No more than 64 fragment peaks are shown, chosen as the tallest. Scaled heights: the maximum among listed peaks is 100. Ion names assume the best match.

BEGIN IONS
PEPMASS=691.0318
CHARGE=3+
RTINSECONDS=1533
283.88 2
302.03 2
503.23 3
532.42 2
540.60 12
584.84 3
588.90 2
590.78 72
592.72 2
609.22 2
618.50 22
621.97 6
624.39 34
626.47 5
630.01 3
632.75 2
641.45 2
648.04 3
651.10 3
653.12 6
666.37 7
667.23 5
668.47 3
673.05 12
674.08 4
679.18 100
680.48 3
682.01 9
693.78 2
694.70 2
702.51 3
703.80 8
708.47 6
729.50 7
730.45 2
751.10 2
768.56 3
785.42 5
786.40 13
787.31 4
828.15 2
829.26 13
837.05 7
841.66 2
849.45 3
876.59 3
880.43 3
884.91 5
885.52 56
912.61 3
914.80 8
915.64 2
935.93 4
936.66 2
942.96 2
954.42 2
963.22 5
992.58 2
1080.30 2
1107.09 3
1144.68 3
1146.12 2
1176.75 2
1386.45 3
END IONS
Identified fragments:
| m/z | ion |
|---|---|
| 302.03 | b3+ |
| 532.42 | y9++ |
| 590.78 | y16+++ |
| 618.50 | y17-H2O+++ or y6-NH3+ |
| 624.39 | y17+++ |
| 729.50 | y13++ |
| 786.40 | y14++ |
| 837.05 | y15++ |
| 884.91 | b17++ |
| 885.52 | y16++ |
| 935.93 | y17++ |
| 1176.75 | y10+ |
Top hit: EATPTNAPILYQHGAFGKR
Reliability: 99%
Could also be: nothing close
Formula: C93H143N27O27 | Precursor mass error: +4.3 ppm | Bond coverage: 8 of 18 | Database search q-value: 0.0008 | Species: Trichococcus patagoniensis | Order taken from the database: E1-A2, A7-I9, Y11-G17, K18-R19

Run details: Species of origin: Trichococcus patagoniensis. Conditions of this sample: strain: DSM 18806T; material: cells; treatment: growth at 30 °C; extract: French press lysate, in-gel tryptic digest; fraction: gel slice a. Peptides were produced with trypsin as the protease. MS2 spectra: CID, acquired on LTQ Orbitrap. Fragment masses are of low resolution, good to about 0.5 m/z.